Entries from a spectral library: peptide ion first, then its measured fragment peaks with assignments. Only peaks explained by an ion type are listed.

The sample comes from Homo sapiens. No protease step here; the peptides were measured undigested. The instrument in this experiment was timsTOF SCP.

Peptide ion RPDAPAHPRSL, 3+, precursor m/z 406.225
[369.1950, 8] [b3+]
[400.2290, 6] [precursor-H2O+++]
[423.2080, 2] [b4-NH3+]
[440.2280, 19] [b4+]
[472.2910, 60] [y4+]
[580.3210, 16] [a6+]
[591.2970, 5] [b6-NH3+]
[608.3170, 47] [b6+]
[680.3750, 4] [y6+]
[745.3700, 7] [b7+]
[777.4400, 10] [y7+]
[1060.5520, 4] [y10+]
[1216.6720, 100] [precursor+]
Match probability: 99%

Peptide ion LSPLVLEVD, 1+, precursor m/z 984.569
[211.1420, 4] [internal-PL]
[233.1140, 3] [y2+]
[243.1360, 4] [internal-LE]
[298.1780, 11] [b3+]
[310.2140, 34] [internal-PLV]
[342.2050, 9] [internal-VLE]
[383.2700, 16] [a4+]
[393.2490, 6] [b4-H2O+]
[397.2450, 19] [internal-SPLV]
[411.2620, 39] [b4+]
[423.3000, 32] [internal-PLVL]
[455.2870, 5] [internal-LVLE]
[482.3340, 20] [a5+]
[492.3180, 23] [b5-H2O+]
[510.3300, 100] [b5+]
[552.3400, 56] [internal-PLVLE]
[574.3070, 5] [y5+]
[595.4190, 16] [a6+]
[605.4080, 16] [b6-H2O+]
[623.4150, 63] [b6+]
[651.4090, 28] [internal-PLVLEV]
[724.4650, 8] [a7+]
[734.4450, 15] [b7-H2O+]
[752.4580, 49] [b7+]
[766.4360, 4] [y7-H2O+]
[784.4450, 44] [y7+]
[823.5320, 3] [a8+]
[833.5160, 6] [b8-H2O+]
[851.5270, 24] [b8+]
Match probability: 99%

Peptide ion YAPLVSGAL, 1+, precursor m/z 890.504
[310.2170, 22] [internal-PLV]
[332.1620, 7] [b3+]
[381.2450, 9] [internal-APLV]
[397.2470, 18] [internal-PLVS]
[417.2480, 22] [a4+]
[445.2450, 44] [b4+]
[446.2580, 26] [y5+]
[516.3170, 12] [a5+]
[525.3010, 24] [internal-PLVSGA]
[544.3170, 48] [b5+]
[613.3450, 12] [b6-H2O+]
[631.3420, 28] [b6+]
[638.3930, 10] [y7-H2O+]
[656.3980, 100] [y7+]
[670.3500, 9] [b7-H2O+]
[688.3580, 12] [b7+]
[741.3790, 16] [b8-H2O+]
[742.3940, 6] [b8-H2O+ isotope]
[759.4060, 22] [b8+]
Match probability: 99%